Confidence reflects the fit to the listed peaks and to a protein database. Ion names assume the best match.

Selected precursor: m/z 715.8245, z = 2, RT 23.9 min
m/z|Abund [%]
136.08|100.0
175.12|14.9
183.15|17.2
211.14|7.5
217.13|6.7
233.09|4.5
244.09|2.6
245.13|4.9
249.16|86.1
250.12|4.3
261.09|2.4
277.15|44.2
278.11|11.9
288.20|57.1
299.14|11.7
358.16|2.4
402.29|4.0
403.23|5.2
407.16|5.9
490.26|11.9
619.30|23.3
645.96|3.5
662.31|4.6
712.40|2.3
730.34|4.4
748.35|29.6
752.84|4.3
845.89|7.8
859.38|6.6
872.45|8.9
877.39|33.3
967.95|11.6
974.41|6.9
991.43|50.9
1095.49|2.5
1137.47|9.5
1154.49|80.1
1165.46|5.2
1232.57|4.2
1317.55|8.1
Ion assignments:
y1: 175.12
y2: 288.20
y3: 403.23
y4: 490.26
y5: 619.30
y6: 748.35
y7: 877.39
y8: 991.43
y9: 1154.49
y10: 1317.55
b2: 277.15
y6-18: 730.34
y7-18: 859.38
y8-17: 974.41
y9-17: 1137.47
a2: 249.16
internal NE: 244.09
internal YN-28: 250.12
internal YN: 278.11
internal YNE: 407.16
imm. Y: 136.08
Likeliest peptide: LYYNEEESDIR (0.99)
Elemental formula: C62H91N15O24
Calculated mass: 1429.6361 Da
Share of listed intensity explained: 84%
Backbone bonds with an ion: 10 of 10
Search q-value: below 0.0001
Taxon: Nezara viridula
Observed mass: 1429.634 Da

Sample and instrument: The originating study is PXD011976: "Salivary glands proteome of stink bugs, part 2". Source species: Nezara viridula. Experimental condition: material: salivary glands; sex and stage: mature female; extract: soluble protein extract, trypsin digest. Digestion of the proteins employed trypsin. The instrument used was Q Exactive Plus.